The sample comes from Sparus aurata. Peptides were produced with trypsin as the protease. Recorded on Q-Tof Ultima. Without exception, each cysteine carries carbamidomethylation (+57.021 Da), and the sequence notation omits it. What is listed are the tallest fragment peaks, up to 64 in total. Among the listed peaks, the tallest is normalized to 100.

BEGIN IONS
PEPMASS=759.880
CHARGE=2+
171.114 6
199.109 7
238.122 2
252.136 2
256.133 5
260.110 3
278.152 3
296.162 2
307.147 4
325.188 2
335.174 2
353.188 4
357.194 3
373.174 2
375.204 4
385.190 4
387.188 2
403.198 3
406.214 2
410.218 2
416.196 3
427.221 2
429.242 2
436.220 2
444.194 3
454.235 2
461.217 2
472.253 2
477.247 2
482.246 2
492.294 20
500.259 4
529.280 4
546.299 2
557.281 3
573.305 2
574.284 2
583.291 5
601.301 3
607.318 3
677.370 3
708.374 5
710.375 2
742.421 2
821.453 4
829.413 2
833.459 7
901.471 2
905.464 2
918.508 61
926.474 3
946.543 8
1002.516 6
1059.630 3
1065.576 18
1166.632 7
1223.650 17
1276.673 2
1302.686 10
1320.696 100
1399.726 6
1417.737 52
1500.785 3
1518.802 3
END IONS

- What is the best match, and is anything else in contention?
  - TPPGTFPLTDFIGR - 0.99

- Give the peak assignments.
  171.114 → a2
199.109 → b2
252.136 → int(PPG)
278.152 → b3-H2O
296.162 → b3
325.188 → a4
335.174 → b4-H2O
353.188 → b4
403.198 → int(PGTF)
427.221 → int(PLTD)
436.220 → b5-H2O
454.235 → b5
492.294 → y4
573.305 → a6
583.291 → b6-H2O
601.301 → b6
607.318 → y5
708.374 → y6
821.453 → y7
901.471 → y8-NH3
918.508 → y8
1065.576 → y9
1166.632 → y10
1223.650 → y11
1302.686 → y12-H2O
1320.696 → y12
1399.726 → y13-H2O
1417.737 → y13
1518.802 → p

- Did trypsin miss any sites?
  No missed cleavages.

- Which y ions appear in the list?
  y4, y5, y6, y7, y8, y9, y10, y11, y12 and y13.

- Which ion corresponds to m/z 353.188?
  The signal at m/z 353.188 is annotated b4: the first 4 residues (TPPG), charge 1+.

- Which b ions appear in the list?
  b2, b3, b4, b5 and b6.